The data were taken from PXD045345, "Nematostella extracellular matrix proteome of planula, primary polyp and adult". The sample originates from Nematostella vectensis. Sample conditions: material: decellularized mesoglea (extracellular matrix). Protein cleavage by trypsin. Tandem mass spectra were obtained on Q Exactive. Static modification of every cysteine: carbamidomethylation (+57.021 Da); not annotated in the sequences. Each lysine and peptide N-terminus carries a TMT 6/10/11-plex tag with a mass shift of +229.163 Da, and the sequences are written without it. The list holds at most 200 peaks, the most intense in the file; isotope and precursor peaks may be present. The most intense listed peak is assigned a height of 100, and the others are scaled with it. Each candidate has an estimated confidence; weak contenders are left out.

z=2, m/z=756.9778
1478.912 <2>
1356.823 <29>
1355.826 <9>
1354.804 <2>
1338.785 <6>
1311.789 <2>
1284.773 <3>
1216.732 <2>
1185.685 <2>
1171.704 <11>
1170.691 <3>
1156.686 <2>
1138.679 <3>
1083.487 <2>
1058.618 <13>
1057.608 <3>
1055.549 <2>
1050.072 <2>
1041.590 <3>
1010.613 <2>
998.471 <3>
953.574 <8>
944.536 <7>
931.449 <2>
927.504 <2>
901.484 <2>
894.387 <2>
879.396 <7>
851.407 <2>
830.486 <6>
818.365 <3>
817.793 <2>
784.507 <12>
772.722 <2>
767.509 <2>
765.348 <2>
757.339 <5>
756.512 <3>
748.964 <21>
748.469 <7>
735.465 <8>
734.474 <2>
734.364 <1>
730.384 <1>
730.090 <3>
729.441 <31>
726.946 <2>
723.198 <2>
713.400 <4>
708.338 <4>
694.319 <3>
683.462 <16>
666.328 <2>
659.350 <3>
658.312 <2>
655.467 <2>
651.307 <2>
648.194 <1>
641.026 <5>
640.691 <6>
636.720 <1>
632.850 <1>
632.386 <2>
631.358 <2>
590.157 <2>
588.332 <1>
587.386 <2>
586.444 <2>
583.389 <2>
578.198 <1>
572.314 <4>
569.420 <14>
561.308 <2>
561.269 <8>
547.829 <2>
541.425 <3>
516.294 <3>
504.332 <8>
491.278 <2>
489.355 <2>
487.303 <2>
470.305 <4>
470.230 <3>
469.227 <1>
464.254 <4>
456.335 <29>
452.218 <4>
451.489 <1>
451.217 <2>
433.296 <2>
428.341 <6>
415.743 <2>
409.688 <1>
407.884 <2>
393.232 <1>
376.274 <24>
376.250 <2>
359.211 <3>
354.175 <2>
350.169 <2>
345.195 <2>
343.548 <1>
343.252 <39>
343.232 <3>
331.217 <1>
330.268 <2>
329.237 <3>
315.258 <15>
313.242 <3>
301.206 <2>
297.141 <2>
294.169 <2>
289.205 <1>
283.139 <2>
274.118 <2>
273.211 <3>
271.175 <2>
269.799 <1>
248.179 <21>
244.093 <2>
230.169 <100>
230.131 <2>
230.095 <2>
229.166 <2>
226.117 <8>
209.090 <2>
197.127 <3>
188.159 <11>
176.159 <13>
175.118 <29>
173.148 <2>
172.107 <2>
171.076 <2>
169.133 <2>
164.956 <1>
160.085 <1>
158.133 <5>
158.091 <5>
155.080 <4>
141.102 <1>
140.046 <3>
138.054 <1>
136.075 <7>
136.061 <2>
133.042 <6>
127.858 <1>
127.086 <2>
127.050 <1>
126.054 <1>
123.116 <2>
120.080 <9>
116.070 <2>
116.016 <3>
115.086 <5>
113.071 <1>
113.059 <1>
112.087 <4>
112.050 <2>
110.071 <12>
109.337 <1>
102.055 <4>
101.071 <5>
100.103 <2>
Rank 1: LLLNTPQQK 0.99
PTMs: only the fixed ones
Formula: C63[13C]8H123N15[15N]2O18
Theoretical neutral mass: 1511.9441 Da
Intensity explained: 41%
Taxon: Nematostella vectensis
Neutral mass: 1511.941 Da
Peak labels:
y1 376.274
y2 504.332
y3 632.386
y4 729.441
y5 830.486
y6 944.536
y7 1057.608
y8 1170.691
b1 343.252
b2 456.335
b3 569.420
b4 683.462
b5 784.507
y2-NH3 487.303
y6-NH3 927.504
y6-NH3++ 464.254
a1 315.258
a2 428.341
a3 541.425
a4 655.467
a5 756.512
precursor-NH3++ 748.469
int. PQQ 354.175
imm. Q 101.071
whole tag 230.169